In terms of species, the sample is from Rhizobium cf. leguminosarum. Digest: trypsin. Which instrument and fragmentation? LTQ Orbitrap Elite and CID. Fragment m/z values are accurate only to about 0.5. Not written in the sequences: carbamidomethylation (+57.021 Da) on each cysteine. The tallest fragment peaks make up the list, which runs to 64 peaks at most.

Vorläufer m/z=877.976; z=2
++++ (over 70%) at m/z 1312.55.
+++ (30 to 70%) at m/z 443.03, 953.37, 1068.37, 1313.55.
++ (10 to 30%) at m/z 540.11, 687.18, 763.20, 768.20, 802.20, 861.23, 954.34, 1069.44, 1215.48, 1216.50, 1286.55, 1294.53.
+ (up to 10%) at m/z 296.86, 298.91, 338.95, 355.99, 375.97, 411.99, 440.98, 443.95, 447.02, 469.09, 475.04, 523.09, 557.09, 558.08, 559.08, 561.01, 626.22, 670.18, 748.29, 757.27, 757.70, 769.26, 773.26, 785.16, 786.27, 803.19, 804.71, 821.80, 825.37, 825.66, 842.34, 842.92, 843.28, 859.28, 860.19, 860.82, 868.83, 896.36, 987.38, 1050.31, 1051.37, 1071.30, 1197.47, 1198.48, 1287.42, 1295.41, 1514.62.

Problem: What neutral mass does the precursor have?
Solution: Multiplying (m/z − 1.00728) by 2 gives a neutral mass of 1753.937 Da.

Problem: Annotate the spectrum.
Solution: 443.03 y4 | 558.08 y5 | 768.20 y7 | 896.36 y8 | 953.37 y9 | 1068.37 y10 | 1215.48 y11 | 1286.55 y12 | 757.70 y14^2 | 355.99 b3 | 469.09 b4 | 540.11 b5 | 687.18 b6 | 802.20 b7 | 859.28 b8 | 987.38 b9 | 1312.55 b12 | 1050.31 y10-H2O | 1198.48 y11-NH3 | 338.95 b3-NH3 | 523.09 b5-NH3 | 670.18 b6-NH3 | 785.16 b7-NH3 | 842.34 b8-NH3 | 1294.53 b12-H2O | 868.83 p-H2O^2 | 443.95 y4+i | 769.26 y7+i | 786.27 b7-NH3+i | 803.19 b7+i | 954.34 y9+i | 1069.44 y10+i | 1216.50 y11+i | 1287.42 y12+i | 1295.41 b12-H2O+i | 1313.55 b12+i

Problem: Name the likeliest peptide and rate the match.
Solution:
1. IQNLAFDGKPIDPAQK - 99%

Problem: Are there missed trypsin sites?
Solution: Zero missed sites.

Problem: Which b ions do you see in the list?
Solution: b3, b4, b5, b6, b7, b8, b9 and b12.

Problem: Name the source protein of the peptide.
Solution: 2',3'-cyclic-nucleotide 2'-phosphodiesterase/3'-nucleotidase (GGI64_000784, A0A7Z0DUU5, Rhizobium leguminosarum), residues 546 to 561 (shared; other genes: 4).

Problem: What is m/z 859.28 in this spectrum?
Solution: The m/z 859.28 peak is b8, meaning the first 8 residues (IQNLAFDG), charge 1+.